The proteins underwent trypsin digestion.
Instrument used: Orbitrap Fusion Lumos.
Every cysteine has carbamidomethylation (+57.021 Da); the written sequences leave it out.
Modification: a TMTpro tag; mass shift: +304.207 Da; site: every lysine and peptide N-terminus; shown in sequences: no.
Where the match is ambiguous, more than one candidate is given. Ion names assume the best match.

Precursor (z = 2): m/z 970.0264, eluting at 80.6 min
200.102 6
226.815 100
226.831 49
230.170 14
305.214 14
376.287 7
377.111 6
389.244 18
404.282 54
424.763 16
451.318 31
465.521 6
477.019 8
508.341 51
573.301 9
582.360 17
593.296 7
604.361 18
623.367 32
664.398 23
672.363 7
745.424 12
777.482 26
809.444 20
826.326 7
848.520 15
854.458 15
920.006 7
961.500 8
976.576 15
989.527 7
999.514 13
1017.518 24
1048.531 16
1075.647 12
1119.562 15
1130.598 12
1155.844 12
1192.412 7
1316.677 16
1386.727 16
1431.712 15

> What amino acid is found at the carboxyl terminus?
Lysine, i.e. K.

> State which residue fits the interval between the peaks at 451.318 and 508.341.
The match is glycine (G): gap 57.023, residue mass 57.021.

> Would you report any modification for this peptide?
Yes. Modification list: deamidation on N9.

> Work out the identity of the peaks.
451.318 is y1, 508.341 is y2, 623.367 is y3, 809.444 is y4, 604.361 is b3, 854.458 is b5, 1017.518 is b6, 1130.598 is b7, 1316.677 is b8, 1431.712 is b9, 999.514 is b6-H2O, 989.527 is a6, 961.500 is parent-NH3^2, 305.214 is whole tag

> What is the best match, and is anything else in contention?
GLEYSYLWN[+0.9840]GK
Certainty: very strong

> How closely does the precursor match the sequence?
The mass error is -0.1 ppm, as the calculated m/z is 970.0265.

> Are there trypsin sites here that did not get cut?
No missed sites.

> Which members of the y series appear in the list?
y1, y2, y3 and y4.

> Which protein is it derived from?
ABC transporter, ATP-binding protein (lolD2, Q6MIJ0), residues 9 to 19.